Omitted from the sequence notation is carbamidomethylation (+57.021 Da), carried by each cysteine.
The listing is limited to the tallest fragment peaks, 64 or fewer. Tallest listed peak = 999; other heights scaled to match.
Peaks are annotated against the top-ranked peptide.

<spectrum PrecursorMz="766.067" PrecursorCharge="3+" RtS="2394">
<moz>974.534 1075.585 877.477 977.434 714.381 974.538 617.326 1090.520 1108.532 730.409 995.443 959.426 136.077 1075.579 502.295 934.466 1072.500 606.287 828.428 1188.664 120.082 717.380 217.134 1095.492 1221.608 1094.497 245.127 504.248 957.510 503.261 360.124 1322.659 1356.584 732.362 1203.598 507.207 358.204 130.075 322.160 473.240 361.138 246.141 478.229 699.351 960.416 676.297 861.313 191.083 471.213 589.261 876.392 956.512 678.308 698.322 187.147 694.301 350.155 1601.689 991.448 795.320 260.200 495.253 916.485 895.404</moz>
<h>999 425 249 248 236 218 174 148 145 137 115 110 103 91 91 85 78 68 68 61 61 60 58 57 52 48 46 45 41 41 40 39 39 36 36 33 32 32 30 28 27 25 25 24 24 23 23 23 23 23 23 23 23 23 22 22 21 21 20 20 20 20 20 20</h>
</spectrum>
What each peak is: y2 (260.200) | y4 (502.295) | y5 (617.326) | y6 (730.409) | y7 (877.477) | y8 (974.534) | y9 (1075.579) | y10 (1188.664) | b5 (478.229) | b6 (606.287) | b11 (995.443) | b12 (1108.532) | b13 (1221.608) | b14 (1322.659) | y8-H2O (956.512) | y8-NH3 (957.510) | b6-NH3 (589.261) | b10-H2O (876.392) | b11-H2O (977.434) | b12-H2O (1090.520) | b13-H2O (1203.598) | int PF-CO (217.134) | int PF (245.127) | int PFLD (473.240) | imm. F (120.082) | imm. Y (136.077)
Candidate: VGYSAQGSGSTLITPFLDNQLK - 0.99
Modified residues: none
Elemental formula: C102H162N26O34
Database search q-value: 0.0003
Organism: Cucumis melo

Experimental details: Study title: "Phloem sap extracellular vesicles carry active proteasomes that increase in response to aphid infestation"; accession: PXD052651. Taxonomy: Cucumis melo var. momordica. Sample conditions: material: phloem sap extracellular vesicles. The proteins underwent trypsin digestion. Recorded on TripleTOF 5600.